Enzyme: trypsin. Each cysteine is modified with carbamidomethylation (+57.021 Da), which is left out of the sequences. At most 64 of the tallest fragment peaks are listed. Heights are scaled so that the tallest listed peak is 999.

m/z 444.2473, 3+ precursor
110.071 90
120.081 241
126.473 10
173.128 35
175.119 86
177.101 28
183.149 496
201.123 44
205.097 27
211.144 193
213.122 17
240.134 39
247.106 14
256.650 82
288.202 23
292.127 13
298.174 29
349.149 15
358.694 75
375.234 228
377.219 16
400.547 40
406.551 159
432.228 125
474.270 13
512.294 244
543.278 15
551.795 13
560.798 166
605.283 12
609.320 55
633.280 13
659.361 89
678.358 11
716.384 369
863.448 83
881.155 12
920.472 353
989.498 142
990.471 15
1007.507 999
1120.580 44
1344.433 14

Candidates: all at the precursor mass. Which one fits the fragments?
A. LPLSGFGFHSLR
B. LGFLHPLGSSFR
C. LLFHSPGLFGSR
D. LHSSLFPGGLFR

Choice A, LPLSGFGFHSLR. A count of matched b and y ions gives 16 for A, 2 for B, 2 for C and 2 for D.

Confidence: 99%
Peak labels:
H immonium	110.071
F immonium	120.081
internal-LS-CO	173.128
y1	175.119
internal-GF-CO	177.101
a2	183.149
internal-LS	201.123
internal-GF	205.097
b2	211.144
y4^2	256.650
y2	288.202
internal-SGF	292.127
internal-PLS	298.174
internal-SGFG	349.149
y6^2	358.694
y3	375.234
y11^3	406.551
y7^2	432.228
y4	512.294
y10-H2O^2	551.795
y10^2	560.798
y11^2	609.320
y5	659.361
y6	716.384
y7	863.448
y8	920.472
y9-H2O	989.498
y9-NH3	990.471
y9	1007.507
y10	1120.580